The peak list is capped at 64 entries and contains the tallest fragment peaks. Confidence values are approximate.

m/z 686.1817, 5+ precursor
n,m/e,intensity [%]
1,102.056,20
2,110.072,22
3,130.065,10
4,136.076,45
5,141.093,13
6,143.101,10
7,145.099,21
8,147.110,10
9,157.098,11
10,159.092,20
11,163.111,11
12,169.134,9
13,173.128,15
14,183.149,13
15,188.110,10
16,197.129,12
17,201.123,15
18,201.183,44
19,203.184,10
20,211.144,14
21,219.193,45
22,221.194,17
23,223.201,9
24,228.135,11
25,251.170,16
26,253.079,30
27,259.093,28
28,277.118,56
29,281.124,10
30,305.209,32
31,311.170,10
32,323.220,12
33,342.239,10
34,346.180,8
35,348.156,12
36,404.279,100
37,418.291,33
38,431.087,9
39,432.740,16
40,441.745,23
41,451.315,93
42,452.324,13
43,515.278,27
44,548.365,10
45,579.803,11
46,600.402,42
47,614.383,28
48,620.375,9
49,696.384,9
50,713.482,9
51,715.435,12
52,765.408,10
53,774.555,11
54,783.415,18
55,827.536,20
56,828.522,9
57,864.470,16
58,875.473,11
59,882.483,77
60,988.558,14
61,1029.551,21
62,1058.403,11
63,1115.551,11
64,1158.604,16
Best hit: (+304.21)-VPVLGGLTVVSDETTK(+304.21)DDYNTYK(+304.21), 90%
Calculated mass: 3425.8698 Da
Precursor error: +0.7 ppm
Explained intensity: 29%
Bond coverage: 7 of 22
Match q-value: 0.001
Protein's organism: Penaeus vannamei
Order taken from the database: P2-V3, L7-N20
Marked peaks: y1 (451.315) | y2 (614.383) | y3 (715.435) | b1 (404.279) | b3 (600.402) | b4 (713.482) | b6 (827.536) | int. LGG (228.135) | immonium E (102.056) | immonium Y (136.076)

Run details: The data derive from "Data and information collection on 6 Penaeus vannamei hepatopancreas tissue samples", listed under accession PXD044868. Sample: Penaeus vannamei. The protease here was trypsin. The measurements were made on Q Exactive HF.